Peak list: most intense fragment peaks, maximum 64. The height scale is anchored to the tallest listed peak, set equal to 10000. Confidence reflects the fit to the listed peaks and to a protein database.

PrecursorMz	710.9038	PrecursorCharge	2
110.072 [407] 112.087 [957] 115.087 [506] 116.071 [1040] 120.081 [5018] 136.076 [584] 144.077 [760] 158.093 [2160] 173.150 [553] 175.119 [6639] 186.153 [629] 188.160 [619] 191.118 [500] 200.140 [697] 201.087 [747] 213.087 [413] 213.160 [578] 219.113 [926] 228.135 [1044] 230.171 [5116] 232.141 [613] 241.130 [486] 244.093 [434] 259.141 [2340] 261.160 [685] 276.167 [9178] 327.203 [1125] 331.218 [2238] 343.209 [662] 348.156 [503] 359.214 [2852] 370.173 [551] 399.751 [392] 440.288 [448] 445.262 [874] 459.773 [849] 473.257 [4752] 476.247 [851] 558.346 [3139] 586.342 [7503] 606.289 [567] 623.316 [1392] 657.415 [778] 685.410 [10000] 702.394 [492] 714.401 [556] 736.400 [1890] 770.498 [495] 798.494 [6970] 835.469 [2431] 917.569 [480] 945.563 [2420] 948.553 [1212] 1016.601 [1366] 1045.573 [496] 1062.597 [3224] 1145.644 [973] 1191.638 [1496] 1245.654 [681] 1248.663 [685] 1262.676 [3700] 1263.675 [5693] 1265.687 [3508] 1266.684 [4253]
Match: [TMT6plex]-ENIVIFAETR
Posterior probability: 99%
Modifications: a TMT 6/10/11-plex tag on the N-terminus
Molecular formula: C61[13C]4H106N15[15N]O19
Precursor mass error: +0.4 ppm
Explained intensity: 76%
Bonds covered: 9 of 9
Precursor neutral mass: 1419.793 Da
Matched peaks: immonium R-NH3 112.09; immonium F 120.08; y1-NH3 158.09; y1 175.12; internal FA-CO 191.12; internal NI-CO 200.14; internal AE 201.09; internal IV 213.16; internal FA 219.11; internal NI 228.14; intact tag 230.17; y2-NH3 259.14; internal IF 261.16; y2 276.17; internal NIV 327.20; a1 331.22; internal FAE 348.16; b1 359.21; internal NIVI 440.29; a2 445.26; b2 473.26; y4 476.25; a3 558.35; b3 586.34; y5-NH3 606.29; y5 623.32; a4 657.42; b4 685.41; parent-NH3²⁺ 702.39; y6 736.40; a5 770.50; b5 798.49; y7 835.47; a6 917.57; b6 945.56; y8 948.55; b7 1016.60; y9-NH3 1045.57; y9 1062.60; b8 1145.64

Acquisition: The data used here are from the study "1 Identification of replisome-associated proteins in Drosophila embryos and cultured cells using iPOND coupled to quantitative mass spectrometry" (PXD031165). The material is from Drosophila melanogaster. Sample conditions: extract: iPOND streptavidin pull-down of EdU-labelled nascent chromatin; multiplexed conditions: EdU pulse and thymidine chase replicates. Peptides were produced with trypsin as the protease. Dissociation method: HCD.